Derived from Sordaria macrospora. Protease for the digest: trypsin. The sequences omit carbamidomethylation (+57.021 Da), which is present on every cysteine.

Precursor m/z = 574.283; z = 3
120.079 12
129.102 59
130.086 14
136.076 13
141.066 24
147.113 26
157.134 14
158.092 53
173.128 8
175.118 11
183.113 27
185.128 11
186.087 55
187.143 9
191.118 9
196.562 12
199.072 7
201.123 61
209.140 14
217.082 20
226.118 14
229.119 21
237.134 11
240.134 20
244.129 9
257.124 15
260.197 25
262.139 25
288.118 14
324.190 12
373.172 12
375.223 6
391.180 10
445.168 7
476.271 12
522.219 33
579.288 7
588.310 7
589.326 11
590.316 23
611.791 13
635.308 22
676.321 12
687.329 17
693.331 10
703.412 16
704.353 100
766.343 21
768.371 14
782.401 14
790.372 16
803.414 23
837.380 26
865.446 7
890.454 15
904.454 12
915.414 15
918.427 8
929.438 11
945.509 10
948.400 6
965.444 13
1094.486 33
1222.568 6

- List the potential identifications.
  NAALEKEQAMIMEDK
Estimated probability: 90%

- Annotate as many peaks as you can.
  y1-H2O at 129.102; y1-NH3 at 130.086; y1 at 147.113; a2 at 158.092; b2 at 186.087; y2-H2O at 244.129; b3 at 257.124; y2 at 262.139; y3-H2O at 373.172; y3 at 391.180; y4 at 522.219; y10(2+) at 611.791; y5 at 635.308; y11(2+) at 676.321; y6 at 766.343; y13(2+) at 768.371; y7 at 837.380; y8-NH3 at 948.400; y8 at 965.444; y9 at 1094.486; y10 at 1222.568